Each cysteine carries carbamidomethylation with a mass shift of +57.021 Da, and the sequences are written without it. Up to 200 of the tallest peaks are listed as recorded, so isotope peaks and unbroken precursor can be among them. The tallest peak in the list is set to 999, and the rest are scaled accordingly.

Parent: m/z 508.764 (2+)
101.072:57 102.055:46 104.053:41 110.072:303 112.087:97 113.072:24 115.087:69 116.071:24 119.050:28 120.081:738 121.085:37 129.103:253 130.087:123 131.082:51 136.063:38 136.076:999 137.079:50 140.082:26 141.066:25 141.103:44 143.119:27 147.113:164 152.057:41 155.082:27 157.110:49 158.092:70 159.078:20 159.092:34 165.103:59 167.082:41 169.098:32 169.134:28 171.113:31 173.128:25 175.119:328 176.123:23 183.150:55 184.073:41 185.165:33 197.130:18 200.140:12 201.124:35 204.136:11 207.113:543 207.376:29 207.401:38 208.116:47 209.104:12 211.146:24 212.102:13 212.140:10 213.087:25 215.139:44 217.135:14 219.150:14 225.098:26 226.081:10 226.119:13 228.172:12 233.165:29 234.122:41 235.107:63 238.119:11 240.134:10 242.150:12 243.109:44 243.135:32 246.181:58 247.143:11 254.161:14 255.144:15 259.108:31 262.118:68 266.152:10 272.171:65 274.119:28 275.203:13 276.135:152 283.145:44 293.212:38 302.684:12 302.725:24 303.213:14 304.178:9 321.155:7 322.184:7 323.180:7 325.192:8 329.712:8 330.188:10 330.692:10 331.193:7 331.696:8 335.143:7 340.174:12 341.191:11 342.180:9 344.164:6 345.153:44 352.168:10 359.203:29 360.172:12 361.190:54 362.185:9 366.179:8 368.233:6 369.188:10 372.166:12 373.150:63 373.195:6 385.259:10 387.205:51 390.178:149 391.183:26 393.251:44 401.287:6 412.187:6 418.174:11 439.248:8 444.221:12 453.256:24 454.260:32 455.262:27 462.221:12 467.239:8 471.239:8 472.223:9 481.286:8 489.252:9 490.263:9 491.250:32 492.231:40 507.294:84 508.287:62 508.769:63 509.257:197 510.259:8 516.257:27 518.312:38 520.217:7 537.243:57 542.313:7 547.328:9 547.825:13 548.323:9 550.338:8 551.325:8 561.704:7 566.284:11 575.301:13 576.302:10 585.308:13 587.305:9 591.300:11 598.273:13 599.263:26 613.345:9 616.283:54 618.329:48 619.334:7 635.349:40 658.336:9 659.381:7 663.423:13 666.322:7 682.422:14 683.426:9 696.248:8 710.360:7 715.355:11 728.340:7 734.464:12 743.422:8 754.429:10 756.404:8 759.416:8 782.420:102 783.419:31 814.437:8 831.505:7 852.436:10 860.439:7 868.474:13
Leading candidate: AYFQNFVK [98%]
Formula: C50H69N11O12 | Intensity explained: 50% | Cleavages seen: 5 of 7 | From protein: ATP synthase subunit G (NCU00644, Q7SI08) | Observed mass: 1015.513 Da
Identified fragments: 147.11 is y(1), 246.18 is y(2), 393.25 is y(3), 635.35 is y(5), 782.42 is y(6), 235.11 is b(2), 129.10 is y(1)-18, 130.09 is y(1)-17, 228.17 is y(2)-18, 490.26 is y(4)-17, 618.33 is y(5)-17, 492.23 is b(4)-18, 207.11 is a(2), 219.15 is int. FV-28, 234.12 is int. NF-28, 243.11 is int. QN, 247.14 is int. FV, 262.12 is int. NF, 276.14 is int. FQ, 361.19 is int. NFV, 390.18 is int. FQN, 537.24 is int. FQNF, 101.07 is immonium Q, 120.08 is immonium F, 136.08 is immonium Y, 121.09 is immonium F 13C, 137.08 is immonium Y 13C, 208.12 is a(2) 13C, 391.18 is int. FQN 13C, 619.33 is y(5)-17 13C, 783.42 is y(6) 13C

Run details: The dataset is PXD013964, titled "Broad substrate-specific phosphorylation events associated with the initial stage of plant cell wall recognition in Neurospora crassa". Sample origin: Neurospora crassa. Sample conditions: strain: FGSC 2489; genotype: wild type; medium: Vogel's salts, pre-grown on 2% sucrose; treatment: glucomannodextrins; dose: 2 mM; time: 2 minute; extract: IMAC phosphopeptide enrichment. Protein digestion was performed with trypsin. Tandem mass spectra were obtained on Q Exactive.